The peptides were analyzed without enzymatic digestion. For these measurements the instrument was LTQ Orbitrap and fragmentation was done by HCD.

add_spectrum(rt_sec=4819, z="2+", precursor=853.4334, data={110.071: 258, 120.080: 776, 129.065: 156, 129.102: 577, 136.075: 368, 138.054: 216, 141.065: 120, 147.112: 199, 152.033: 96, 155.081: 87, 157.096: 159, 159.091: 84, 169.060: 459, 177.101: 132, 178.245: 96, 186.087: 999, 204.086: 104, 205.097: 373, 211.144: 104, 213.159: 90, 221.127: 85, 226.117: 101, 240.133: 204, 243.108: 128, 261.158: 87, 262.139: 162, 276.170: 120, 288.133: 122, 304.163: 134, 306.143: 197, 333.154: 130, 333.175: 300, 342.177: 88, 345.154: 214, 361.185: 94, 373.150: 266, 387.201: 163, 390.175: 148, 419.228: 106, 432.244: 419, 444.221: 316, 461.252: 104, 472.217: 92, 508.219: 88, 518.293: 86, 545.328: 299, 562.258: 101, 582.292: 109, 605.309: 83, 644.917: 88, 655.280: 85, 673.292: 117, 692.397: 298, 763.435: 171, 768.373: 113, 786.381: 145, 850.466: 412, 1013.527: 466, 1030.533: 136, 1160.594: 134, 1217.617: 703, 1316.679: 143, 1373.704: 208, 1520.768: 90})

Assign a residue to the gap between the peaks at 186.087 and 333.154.
Difference 147.067, in line with phenylalanine (F) (residue mass 147.068).

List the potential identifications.
GQFGVGFYSAFLVADK
Est. probability: 99%

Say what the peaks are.
ion	m/z
b2	186.087
imm(F)	120.080
y11	1217.617
y1-H2O	129.102
y9	1013.527
b2-NH3	169.060
y4	432.244
y8	850.466
FG internal	205.097
imm(Y)	136.075
y3	333.175
y5	545.328
y6	692.397
b4-NH3	373.150
y1	147.112
SAF internal	306.143
y7	763.435
y2	262.139
GV internal	157.096
b4	390.175
y12	1316.679
y10	1160.594
FGV internal	304.163
FG-CO internal	177.101
b3	333.154
SAF-H2O internal	288.133
SAFL internal	419.228
FGVG internal	361.185
b5-NH3	472.217
LV internal	213.159
y14	1520.768
FL internal	261.158

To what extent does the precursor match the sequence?
The error is +0.6 ppm relative to the theoretical m/z of 853.4329.

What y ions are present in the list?
y1, y2, y3, y4, y5, y6, y7, y8, y9, y10, y11, y12 and y14.